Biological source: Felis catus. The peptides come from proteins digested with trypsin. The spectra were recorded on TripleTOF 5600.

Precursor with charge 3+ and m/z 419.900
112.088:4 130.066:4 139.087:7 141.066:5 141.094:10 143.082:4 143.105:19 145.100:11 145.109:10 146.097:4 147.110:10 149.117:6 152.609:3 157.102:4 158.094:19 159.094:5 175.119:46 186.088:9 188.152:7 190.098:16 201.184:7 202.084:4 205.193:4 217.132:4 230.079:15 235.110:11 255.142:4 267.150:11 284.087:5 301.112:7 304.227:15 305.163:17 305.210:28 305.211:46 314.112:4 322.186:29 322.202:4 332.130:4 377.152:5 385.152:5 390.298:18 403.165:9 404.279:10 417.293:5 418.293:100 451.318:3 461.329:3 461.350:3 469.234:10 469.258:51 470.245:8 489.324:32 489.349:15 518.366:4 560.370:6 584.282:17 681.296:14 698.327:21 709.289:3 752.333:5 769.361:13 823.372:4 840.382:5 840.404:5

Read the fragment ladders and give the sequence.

Precursor m/z 419.900 at 3+ works out to 1256.678 Da neutral mass.

y fragments, read from the C-terminus, starting with one water and one proton (19.018):
y1 175.119: +156.101 = R
y2 322.186: +147.067 = F
y3 469.258: +147.072 = F
y4 584.282: +115.024 = D
y5 698.327: +114.045 = N
y6 769.361: +71.034 = A
y7 840.404: +71.043 = A
Difference between MH+ and the last y ion: 417.28 = L/I with the terminal +304.21

b series from the N-terminal end, starting value H+ (1.007):
b1 418.293: +417.286 = L/I with the terminal +304.21
b2 489.324: +71.031 = A
b3 560.370: +71.046 = A

With a calculated mass of 1256.682 Da, [iTRAQ8plex]-LAANDFFR is the matched peptide. These steps cannot tell L from I.

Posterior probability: 0.99
Peak annotations: 112.088 [immonium R-NH3] | 143.082 [int. AA] | 158.094 [y1-NH3] | 175.119 [y1] | 186.088 [int. AN] | 301.112 [int. AND] | 305.163 [y2-NH3] | 305.211 [tag ion] | 322.186 [y2] | 390.298 [a1] | 418.293 [b1] | 469.258 [y3] | 489.324 [b2] | 560.370 [b3] | 584.282 [y4] | 681.296 [y5-NH3] | 698.327 [y5] | 752.333 [y6-NH3] | 769.361 [y6] | 823.372 [y7-NH3] | 840.404 [y7]